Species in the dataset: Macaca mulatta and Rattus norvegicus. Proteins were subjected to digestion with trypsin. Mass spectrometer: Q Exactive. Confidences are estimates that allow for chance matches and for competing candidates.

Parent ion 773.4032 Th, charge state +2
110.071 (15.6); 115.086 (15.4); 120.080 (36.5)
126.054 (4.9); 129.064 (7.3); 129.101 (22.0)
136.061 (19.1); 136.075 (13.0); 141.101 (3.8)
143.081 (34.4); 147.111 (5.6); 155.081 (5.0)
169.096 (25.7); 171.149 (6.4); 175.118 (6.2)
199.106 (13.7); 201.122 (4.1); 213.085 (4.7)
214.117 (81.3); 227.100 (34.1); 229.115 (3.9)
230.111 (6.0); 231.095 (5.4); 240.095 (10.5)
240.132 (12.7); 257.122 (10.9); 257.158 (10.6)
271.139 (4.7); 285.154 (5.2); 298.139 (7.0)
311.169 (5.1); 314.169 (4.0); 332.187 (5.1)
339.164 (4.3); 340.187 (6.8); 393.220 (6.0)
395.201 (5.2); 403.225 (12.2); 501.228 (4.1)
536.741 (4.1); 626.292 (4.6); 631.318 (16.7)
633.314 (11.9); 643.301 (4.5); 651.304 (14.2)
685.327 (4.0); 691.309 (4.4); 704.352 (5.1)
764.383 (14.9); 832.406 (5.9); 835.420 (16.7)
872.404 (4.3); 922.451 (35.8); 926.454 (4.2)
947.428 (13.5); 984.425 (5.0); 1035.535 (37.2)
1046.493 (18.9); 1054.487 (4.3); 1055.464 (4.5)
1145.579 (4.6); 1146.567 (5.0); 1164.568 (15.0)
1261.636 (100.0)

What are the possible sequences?
AAAAPELSALEEAFR
ID confidence: 99%

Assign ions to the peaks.
* 115.086 = a2+
* 120.080 = immonium F
* 141.101 = int AP-CO
* 143.081 = b2+
* 169.096 = int AP
* 175.118 = y1+
* 199.106 = int PE-CO
* 201.122 = int LS
* 214.117 = b3+
* 227.100 = int PE
* 240.132 = int AAP
* 257.158 = a4+
* 285.154 = b4+
* 298.139 = int APE
* 311.169 = int AAAP
* 314.169 = int ALE
* 393.220 = y3+
* 631.318 = y11++
* 651.304 = y5+
* 764.383 = y6+
* 835.420 = y7+
* 922.451 = y8+
* 1035.535 = y9+
* 1146.567 = y10-H2O+
* 1164.568 = y10+
* 1261.636 = y11+

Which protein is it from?
Tubulin polymerization-promoting protein (Tppp, D3ZQL7, Rattus norvegicus), residues 41 to 55 (other genes whose proteins hold it: 2).

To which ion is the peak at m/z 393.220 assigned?
What appears at m/z 393.220 is y3+, namely the last 3 residues (AFR), charge 1+.